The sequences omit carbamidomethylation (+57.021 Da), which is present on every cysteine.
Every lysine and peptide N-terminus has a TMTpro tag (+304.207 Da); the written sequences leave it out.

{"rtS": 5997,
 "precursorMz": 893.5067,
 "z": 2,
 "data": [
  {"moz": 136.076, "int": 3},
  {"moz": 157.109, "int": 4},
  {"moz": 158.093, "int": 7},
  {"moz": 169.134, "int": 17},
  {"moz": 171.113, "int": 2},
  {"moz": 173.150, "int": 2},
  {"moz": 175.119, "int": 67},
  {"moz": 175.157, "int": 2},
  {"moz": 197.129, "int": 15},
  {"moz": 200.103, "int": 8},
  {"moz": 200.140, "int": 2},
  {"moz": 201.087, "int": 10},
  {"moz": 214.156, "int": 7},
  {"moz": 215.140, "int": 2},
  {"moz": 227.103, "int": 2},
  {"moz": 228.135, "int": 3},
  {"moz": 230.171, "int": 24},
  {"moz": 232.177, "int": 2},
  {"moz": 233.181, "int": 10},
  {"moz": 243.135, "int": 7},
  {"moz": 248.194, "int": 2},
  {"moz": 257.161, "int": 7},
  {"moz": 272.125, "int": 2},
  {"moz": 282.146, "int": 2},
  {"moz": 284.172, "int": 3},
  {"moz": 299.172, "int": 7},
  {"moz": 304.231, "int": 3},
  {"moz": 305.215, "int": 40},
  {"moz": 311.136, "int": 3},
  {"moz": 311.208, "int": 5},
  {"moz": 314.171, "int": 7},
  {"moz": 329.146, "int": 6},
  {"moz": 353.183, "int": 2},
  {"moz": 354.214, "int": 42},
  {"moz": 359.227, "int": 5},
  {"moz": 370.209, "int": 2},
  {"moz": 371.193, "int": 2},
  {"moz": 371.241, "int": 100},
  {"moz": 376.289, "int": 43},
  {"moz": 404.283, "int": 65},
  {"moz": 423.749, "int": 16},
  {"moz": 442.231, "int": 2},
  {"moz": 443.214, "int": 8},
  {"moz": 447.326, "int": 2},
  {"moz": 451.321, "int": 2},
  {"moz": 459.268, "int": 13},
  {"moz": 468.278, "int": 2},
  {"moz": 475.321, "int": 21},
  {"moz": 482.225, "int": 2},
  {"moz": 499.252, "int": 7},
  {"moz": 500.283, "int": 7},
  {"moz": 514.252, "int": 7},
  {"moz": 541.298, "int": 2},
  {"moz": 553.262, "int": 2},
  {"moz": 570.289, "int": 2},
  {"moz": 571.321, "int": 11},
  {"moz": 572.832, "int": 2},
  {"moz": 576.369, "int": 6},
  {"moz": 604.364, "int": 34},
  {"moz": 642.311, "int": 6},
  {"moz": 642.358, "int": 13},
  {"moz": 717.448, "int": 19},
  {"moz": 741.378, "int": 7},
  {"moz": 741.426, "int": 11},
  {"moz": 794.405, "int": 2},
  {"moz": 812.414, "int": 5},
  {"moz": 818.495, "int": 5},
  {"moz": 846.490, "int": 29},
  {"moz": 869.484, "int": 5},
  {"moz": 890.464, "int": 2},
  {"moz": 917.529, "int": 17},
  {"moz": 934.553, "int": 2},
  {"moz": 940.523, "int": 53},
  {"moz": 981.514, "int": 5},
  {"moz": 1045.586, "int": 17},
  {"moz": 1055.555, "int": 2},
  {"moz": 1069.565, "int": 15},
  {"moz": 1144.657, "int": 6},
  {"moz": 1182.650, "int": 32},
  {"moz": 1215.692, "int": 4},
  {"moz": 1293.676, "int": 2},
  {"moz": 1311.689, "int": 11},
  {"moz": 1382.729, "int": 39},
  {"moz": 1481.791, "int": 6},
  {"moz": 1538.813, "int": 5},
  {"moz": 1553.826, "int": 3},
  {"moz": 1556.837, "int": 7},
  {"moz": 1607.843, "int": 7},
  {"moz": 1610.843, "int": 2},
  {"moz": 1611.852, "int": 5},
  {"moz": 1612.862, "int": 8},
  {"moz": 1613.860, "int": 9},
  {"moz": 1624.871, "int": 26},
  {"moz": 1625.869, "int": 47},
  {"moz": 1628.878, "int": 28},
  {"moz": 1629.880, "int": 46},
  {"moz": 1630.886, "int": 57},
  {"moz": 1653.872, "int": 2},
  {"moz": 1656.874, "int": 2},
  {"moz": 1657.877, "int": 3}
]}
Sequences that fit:
1) VAELEAQVAAEPVR [very high, 99%]
Mods: only the fixed ones | Chemical formula: C72[13C]7H133N19[15N]2O25 | Precursor error: +1.8 ppm | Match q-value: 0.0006 | Organism: Rattus norvegicus
Peak assignments: 175.119 y1 | 371.241 y3 | 500.283 y4 | 571.321 y5 | 642.358 y6 | 741.426 y7 | 869.484 y8 | 940.523 y9 | 1069.565 y10 | 1182.650 y11 | 1311.689 y12 | 1382.729 y13 | 404.283 b1 | 475.321 b2 | 604.364 b3 | 717.448 b4 | 846.490 b5 | 917.529 b6 | 1045.586 b7 | 1144.657 b8 | 1215.692 b9 | 157.109 y1-H2O | 158.093 y1-NH3 | 257.161 y2-NH3 | 354.214 y3-NH3 | 1293.676 y12-H2O | 376.289 a1 | 447.326 a2 | 576.369 a3 | 818.495 a5 | 169.134 PV-CO internal | 171.113 VA internal | 197.129 PV internal | 200.103 AQ internal | 200.140 QV-CO internal | 201.087 AE internal | 215.140 EL-CO internal | 227.103 EP internal | 228.135 QV internal | 243.135 EL internal | 272.125 AAE internal | 299.172 AQV internal | 311.136 EAQ-H2O internal | 314.171 AEL internal | 329.146 EAQ internal | 370.209 AQVA internal | 371.193 VAAE internal | 442.231 LEAQ internal | 443.214 AELE internal | 305.215 whole tag

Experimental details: Organism: Rattus norvegicus. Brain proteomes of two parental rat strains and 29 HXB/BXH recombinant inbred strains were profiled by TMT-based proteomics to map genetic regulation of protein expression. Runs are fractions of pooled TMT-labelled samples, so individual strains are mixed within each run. Conditions of this sample: material: whole brain. Enzyme used for proteolysis: trypsin. The peptide ions were fragmented by HCD; the mass spectrometer was Orbitrap Fusion.